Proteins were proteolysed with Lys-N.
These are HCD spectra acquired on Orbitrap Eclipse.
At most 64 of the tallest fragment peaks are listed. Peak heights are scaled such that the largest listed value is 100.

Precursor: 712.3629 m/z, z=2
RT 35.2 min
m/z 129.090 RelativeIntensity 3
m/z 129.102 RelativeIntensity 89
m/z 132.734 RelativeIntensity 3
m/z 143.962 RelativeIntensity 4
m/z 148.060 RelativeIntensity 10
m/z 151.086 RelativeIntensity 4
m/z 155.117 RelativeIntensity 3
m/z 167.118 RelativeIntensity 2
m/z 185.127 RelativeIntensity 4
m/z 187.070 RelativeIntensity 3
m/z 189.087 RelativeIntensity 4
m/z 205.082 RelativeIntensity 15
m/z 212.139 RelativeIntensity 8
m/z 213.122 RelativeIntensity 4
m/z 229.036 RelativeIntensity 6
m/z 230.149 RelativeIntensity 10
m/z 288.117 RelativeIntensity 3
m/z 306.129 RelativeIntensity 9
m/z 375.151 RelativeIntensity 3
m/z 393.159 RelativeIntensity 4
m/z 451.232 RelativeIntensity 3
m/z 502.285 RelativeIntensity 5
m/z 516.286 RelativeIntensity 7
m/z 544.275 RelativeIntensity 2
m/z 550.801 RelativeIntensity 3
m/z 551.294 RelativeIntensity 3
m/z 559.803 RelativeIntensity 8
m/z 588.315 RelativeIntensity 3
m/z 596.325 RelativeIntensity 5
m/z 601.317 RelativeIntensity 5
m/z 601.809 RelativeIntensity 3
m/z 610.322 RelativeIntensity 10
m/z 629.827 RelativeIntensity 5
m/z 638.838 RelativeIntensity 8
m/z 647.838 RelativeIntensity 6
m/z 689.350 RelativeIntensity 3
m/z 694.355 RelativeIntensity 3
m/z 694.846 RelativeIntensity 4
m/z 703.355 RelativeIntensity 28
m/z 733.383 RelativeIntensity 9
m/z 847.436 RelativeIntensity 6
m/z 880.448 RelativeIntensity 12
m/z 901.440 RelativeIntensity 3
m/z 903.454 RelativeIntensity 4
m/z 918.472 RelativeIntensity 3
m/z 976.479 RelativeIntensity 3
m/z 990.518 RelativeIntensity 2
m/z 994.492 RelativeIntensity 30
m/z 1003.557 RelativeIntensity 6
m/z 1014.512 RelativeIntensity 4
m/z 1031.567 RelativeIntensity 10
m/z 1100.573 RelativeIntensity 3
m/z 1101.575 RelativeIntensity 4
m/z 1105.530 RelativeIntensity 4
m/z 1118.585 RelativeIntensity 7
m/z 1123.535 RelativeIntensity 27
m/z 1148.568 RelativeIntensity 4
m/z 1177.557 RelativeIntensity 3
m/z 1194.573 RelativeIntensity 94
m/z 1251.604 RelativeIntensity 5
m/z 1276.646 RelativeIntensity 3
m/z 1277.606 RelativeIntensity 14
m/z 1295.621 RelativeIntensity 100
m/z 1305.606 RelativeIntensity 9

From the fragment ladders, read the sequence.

A neutral mass of 1422.711 Da follows from the precursor at m/z 712.3629 with charge 2+.

y series, reading in from the C-terminus, initial value water plus a proton (19.018):
y1 148.060: +129.042 = E
y2 205.082: +57.022 = G
y3 306.129: +101.047 = T
y4 393.159: +87.030 = S
y(n) 733.383: +340.224 = an unassigned stretch
y(n) 880.448: +147.065 = F
y(n) 994.492: +114.044 = N
y(n) 1123.535: +129.043 = E
y(n) 1194.573: +71.038 = A
y(n) 1295.621: +101.048 = T
From the end of the y ladder to the whole peptide (MH+): 128.10 = K

We read the b series from the N-terminus, starting from a proton (1.007):
b2 230.149: +229.142 = maybe K + T; order not shown
b(n) 544.275: +314.126 = maybe Q + W; order not shown
b(n) 847.436: +303.161 = maybe F + R; order not shown
b(n) 918.472: +71.036 = A
b(n) 1031.567: +113.095 = L/I
b(n) 1118.585: +87.018 = S
b(n) 1276.646: +158.061 = maybe A + S, or G + T; order not shown
Delta mass, final b ion to full peptide (MH+ minus water): 129.06 = E

Given the precursor mass, the b ion at 847.436 and the y ion at 733.383 break bonds that are 156.09 apart: R

The assignment is KTAENFRALSTGE, and calculation gives its mass as 1422.710 Da. The masses do not tell L from I, so that choice is not read from the ladders.

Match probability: 0.99
Fragment annotation:
- 148.060: y1
- 185.127: AL internal
- 187.070: y2-18
- 189.087: ST internal
- 205.082: y2
- 212.139: b2-18
- 213.122: b2-17
- 230.149: b2
- 288.117: y3-18
- 306.129: y3
- 375.151: y4-18
- 393.159: y4
- 451.232: b8-17^2
- 516.286: b9^2
- 544.275: b5
- 550.801: b10-18^2
- 551.294: b10-17^2
- 559.803: b10^2
- 601.317: b11-18^2
- 601.809: b11-17^2
- 610.322: b11^2
- 629.827: b12-18^2
- 638.838: b12^2
- 703.355: parent-18^2
- 733.383: y7
- 847.436: b7
- 880.448: y8
- 901.440: b8-17
- 918.472: b8
- 976.479: y9-18
- 994.492: y9
- 1031.567: b9
- 1100.573: b10-18
- 1101.575: b10-17
- 1105.530: y10-18
- 1118.585: b10
- 1123.535: y10
- 1177.557: y11-17
- 1194.573: y11
- 1276.646: b12
- 1277.606: y12-18
- 1295.621: y12